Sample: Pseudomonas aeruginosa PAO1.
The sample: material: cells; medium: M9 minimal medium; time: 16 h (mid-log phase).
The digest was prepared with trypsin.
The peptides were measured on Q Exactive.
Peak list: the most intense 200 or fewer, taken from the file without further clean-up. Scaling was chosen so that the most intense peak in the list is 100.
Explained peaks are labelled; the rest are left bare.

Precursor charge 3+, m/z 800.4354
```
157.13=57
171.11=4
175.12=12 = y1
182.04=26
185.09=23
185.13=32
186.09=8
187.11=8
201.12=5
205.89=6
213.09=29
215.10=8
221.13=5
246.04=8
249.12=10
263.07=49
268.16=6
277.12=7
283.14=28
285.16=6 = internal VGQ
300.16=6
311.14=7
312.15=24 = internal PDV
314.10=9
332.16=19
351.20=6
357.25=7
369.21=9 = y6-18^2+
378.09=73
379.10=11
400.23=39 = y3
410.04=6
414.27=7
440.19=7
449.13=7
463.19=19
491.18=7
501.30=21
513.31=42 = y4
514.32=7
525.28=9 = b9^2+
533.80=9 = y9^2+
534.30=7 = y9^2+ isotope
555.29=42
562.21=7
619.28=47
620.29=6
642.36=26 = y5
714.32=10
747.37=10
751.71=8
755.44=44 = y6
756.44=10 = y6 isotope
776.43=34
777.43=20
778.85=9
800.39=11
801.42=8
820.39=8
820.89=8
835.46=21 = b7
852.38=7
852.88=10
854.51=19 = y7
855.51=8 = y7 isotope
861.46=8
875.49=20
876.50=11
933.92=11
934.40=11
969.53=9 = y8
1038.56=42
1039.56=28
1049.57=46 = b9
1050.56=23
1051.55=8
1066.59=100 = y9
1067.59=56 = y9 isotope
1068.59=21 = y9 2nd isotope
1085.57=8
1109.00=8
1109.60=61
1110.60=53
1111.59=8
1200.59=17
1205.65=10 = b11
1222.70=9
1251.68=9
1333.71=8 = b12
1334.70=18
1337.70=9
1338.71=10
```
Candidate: LLEHTLQVDVGQPDVLELPQR (0.99)
Modified residues: none
Elemental formula: C106H175N29O34
Calculated mass: 2398.2856 Da
Share of listed intensity explained: 32%
Bonds covered: 11 of 20
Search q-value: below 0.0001
Protein match: Lipoprotein (PA0955, Q9I503)
Organism: Pseudomonas aeruginosa
Precursor neutral mass: 2398.284 Da